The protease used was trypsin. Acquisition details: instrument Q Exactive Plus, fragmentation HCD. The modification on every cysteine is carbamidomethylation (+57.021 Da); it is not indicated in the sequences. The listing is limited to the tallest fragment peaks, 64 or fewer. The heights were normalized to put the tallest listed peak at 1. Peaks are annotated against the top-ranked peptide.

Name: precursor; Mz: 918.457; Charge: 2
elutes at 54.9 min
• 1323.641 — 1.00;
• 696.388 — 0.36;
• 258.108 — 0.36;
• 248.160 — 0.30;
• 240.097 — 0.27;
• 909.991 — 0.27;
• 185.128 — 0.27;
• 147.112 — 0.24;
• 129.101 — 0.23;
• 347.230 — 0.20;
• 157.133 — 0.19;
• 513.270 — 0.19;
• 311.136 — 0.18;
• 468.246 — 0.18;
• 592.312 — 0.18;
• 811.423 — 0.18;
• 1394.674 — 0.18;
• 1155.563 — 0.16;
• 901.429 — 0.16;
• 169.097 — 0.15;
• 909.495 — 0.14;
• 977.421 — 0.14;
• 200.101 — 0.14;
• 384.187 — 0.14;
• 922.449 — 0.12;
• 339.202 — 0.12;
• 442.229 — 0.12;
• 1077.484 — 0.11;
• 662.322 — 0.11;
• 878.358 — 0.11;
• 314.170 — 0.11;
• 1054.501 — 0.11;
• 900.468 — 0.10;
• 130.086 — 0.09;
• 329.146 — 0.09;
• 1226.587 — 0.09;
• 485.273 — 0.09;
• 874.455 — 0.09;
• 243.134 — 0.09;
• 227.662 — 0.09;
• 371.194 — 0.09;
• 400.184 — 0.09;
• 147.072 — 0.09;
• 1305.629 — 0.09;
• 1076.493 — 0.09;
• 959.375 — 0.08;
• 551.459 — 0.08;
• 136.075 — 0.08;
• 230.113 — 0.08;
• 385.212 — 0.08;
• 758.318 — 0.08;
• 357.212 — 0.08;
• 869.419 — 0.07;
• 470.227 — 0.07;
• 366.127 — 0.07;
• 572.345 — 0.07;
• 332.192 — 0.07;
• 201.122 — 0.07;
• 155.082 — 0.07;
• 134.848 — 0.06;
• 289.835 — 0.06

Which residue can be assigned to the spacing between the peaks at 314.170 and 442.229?
Between the peaks lies a gap of 128.059, matching glutamine (Q), for which the residue mass is 128.059.

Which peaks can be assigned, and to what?
y(1) (147.112), y(2) (248.160), y(3) (347.230), y(6) (696.388), y(7) (811.423), y(9) (1054.501), y(11) (1226.587), y(12) (1323.641), y(12)^2+ (662.322), y(13) (1394.674), b(2) (185.128), b(3) (314.170), b(4) (442.229), b(5) (513.270), y(1)-18 (129.101), y(1)-17 (130.086), y(8)-17 (922.449), y(12)-18 (1305.629), b(6)-18 (592.312), a(2) (157.133), a(5) (485.273), AP internal (169.097), QA internal (200.101), VT internal (201.122), EQ-28 internal (230.113), EQ-18 internal (240.097), LE internal (243.134), EQ internal (258.108), EQA-18 internal (311.136), EQA internal (329.146), DSY internal (366.127), LEQ internal (371.194), immonium Y (136.075)

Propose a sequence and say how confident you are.
ALEQAPATDQDSYVVTK
Match confidence: confident

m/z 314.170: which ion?
The m/z 314.170 peak is b(3), meaning the first 3 residues (ALE), charge 1+.

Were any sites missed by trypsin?
Missed cleavages: none.

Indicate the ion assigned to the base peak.
m/z 1323.641 corresponds to y(12), i.e. the last 12 residues (PATDQDSYVVTK), charge 1+.